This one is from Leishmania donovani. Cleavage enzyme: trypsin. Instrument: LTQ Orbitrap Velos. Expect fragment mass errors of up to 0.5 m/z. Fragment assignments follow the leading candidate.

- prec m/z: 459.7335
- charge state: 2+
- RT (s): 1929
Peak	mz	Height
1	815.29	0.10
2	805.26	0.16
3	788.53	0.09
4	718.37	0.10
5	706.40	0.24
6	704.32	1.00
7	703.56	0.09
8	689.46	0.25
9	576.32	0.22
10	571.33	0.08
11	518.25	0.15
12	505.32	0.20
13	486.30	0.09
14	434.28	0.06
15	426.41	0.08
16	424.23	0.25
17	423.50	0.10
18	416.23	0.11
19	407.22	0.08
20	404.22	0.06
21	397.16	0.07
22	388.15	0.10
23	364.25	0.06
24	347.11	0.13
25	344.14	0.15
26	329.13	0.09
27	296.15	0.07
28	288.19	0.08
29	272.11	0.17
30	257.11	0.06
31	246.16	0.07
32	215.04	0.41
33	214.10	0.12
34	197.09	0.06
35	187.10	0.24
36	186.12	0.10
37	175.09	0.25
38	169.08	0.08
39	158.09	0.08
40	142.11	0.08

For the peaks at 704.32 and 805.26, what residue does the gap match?
For a gap of 100.94, the match is threonine (T), with residue mass 101.05.

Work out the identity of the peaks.
175.09: y(1) +R, 518.25: y(4) +DVE, 704.32: y(6) +GE, 805.26: y(7) +T, 215.04: b(2) +LT, 272.11: b(3) +G, 158.09: y(1)-NH3, 197.09: b(2)-H2O, 187.10: a(2)

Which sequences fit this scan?
LTGEDVER - 95%